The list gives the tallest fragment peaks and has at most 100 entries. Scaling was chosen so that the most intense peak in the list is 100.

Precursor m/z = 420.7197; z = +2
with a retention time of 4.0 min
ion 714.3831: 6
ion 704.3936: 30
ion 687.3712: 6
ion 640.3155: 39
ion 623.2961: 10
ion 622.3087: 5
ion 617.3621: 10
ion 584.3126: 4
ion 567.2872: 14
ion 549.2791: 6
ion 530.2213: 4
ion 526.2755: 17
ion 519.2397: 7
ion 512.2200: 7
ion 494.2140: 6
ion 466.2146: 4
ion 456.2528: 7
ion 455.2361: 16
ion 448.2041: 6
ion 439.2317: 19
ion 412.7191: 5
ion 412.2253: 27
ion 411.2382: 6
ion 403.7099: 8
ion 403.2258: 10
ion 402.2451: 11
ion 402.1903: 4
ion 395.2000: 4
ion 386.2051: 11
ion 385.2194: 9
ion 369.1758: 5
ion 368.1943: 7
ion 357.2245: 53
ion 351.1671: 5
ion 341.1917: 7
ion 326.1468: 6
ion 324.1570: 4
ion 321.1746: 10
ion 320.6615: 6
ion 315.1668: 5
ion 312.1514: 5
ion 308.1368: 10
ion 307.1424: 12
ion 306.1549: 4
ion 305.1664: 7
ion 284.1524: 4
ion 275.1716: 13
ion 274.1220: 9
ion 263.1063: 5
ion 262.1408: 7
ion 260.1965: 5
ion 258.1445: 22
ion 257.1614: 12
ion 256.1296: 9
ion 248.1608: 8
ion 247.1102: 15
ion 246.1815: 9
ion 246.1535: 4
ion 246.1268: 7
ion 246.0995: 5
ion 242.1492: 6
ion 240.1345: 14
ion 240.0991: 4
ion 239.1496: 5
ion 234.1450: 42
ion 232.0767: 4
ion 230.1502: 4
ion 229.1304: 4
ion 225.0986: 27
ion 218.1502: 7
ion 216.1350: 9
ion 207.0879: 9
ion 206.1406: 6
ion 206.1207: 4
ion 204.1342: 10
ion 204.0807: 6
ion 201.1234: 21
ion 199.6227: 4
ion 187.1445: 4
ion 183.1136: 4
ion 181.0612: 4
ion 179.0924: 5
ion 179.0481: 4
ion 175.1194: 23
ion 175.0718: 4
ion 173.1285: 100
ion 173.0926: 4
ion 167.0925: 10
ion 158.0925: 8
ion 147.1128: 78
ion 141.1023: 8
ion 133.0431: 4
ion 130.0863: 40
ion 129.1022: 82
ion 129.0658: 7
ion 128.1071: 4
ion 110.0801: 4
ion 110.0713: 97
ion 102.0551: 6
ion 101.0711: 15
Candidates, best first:
1. SINAGGH[Carbamidomethyl]K | 60%
2. anything else | 40%
Precursor neutral mass: 839.425 Da
Peaks accounted for:
147.1128 → y1
341.1917 → y2
455.2361 → y4
526.2755 → y5
640.3155 → y6
320.6615 → y6(2+)
201.1234 → b2
315.1668 → b3
386.2051 → b4
129.1022 → y1-H2O
130.0863 → y1-NH3
623.2961 → y6-NH3
312.1514 → y6-NH3(2+)
183.1136 → b2-H2O
368.1943 → b4-H2O
369.1758 → b4-NH3
173.1285 → a2
110.0713 → immonium H

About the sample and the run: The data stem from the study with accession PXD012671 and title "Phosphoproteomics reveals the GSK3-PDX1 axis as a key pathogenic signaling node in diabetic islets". The study's record names Homo sapiens and Mus musculus. Sample conditions: material: pancreatic islets. Proteins were subjected to digestion with trypsin. Peptides were fragmented with HCD and the spectra were recorded on Q Exactive.